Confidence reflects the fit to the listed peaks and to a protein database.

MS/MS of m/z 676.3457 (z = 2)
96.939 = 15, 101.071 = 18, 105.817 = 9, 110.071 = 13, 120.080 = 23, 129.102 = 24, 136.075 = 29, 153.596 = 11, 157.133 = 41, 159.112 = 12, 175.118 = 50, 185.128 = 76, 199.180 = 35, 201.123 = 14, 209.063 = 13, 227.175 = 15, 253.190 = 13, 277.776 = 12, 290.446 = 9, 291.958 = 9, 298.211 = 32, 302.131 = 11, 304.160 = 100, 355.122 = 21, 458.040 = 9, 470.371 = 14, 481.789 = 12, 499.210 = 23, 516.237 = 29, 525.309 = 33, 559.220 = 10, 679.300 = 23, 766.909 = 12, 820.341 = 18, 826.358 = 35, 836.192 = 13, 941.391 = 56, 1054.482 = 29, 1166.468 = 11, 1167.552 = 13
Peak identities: [(120.08, "immonium F"), (136.08, "immonium Y"), (157.13, "a2"), (175.12, "y1"), (185.13, "b2"), (199.18, "int II-CO"), (227.18, "int II"), (298.21, "b3"), (304.16, "y2"), (499.21, "y4-NH3"), (516.24, "y4"), (679.30, "y5"), (826.36, "y6"), (941.39, "y7"), (1054.48, "y8"), (1167.55, "y9")]
Ranked matches:
#1 IAIIDFYPDER - 99%
Modifications: none
Mass error: -3.8 ppm
Intensity explained: 64%
Backbone bonds with an ion: 8 of 10
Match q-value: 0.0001
Protein match: SAM-dependent methyltransferase (smtA, A0A0K2GG42)
Organism: Nitrospira moscoviensis
Precursor neutral mass: 1350.677 Da

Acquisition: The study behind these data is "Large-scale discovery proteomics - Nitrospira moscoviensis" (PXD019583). Sample from Nitrospira moscoviensis. Sample conditions: run type: fraction series; strain: M-1; genome: NZ_CP011801.1; material: cells; medium: NOB mineral salts medium with nitrite; setting: membrane bioreactor, steady state; extract: soluble protein fraction, high pH reversed-phase fractionated; fraction: high pH fraction 4. The protease used was trypsin. Acquired on Q Exactive.